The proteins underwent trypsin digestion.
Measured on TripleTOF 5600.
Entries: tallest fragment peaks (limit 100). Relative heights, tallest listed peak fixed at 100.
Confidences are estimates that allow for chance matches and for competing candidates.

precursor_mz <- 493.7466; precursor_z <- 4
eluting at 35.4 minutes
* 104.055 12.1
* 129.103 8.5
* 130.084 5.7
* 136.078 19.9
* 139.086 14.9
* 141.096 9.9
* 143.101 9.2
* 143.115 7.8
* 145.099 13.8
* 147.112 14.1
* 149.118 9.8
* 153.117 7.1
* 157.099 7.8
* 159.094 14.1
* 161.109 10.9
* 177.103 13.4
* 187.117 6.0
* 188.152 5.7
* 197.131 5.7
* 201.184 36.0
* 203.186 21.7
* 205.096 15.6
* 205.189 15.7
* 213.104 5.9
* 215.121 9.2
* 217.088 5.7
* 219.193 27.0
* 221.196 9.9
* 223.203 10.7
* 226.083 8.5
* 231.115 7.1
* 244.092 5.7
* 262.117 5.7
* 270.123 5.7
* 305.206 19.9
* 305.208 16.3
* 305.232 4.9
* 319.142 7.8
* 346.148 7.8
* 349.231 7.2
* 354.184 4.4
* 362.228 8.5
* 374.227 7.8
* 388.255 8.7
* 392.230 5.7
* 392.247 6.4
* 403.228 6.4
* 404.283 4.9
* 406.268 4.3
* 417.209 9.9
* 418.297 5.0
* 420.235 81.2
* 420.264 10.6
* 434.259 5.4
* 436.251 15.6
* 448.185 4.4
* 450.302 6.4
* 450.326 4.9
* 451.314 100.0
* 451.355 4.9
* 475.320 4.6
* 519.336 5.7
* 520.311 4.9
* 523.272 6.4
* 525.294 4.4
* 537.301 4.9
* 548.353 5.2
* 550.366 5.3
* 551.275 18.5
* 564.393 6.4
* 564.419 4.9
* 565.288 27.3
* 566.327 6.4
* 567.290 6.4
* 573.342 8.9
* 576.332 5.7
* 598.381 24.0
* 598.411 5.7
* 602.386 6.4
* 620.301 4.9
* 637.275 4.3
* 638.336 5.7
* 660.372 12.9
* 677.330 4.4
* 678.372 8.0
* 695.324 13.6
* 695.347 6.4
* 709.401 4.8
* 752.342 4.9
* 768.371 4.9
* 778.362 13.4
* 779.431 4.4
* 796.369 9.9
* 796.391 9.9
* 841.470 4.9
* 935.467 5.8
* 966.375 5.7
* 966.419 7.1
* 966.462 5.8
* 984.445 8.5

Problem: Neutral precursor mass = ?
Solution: 1970.957 Da, from (m/z − 1.00728) × 4.

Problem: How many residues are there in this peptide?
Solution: A total of 12 residues.

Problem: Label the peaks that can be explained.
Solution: y1 +K[iTRAQ8plex] (451.31) | y2 +F (598.38) | y4 +NE (841.47) | y6²⁺ +GF (523.27) | b1 +[iTRAQ8plex]-D (420.24) | b2 +M (551.28) | b4 +SG (695.32) | b5 +T (796.37) | b7 +MG (984.45) | y3-H2O (709.40) | b3-H2O (620.30) | b4-H2O (677.33) | b5-H2O (778.36) | b7-H2O (966.42) | a1 (392.25) | immonium M (104.06) | whole tag (305.21)

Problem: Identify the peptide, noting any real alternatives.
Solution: [iTRAQ8plex]-DMSGTMGFNEFK[iTRAQ8plex] [secure, 99%]

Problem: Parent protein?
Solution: EF-hand domain-containing protein (SRI, A0ABI7WBZ3), residues 134 to 145.

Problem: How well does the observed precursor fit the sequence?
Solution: We calculate m/z 493.7496, so the error is -6.0 ppm.

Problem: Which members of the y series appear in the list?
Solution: y1, y2, y4 and y6.

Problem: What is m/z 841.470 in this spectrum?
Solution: m/z 841.470 is identified as y4, representing the last 4 residues (NEFK), charge 1+.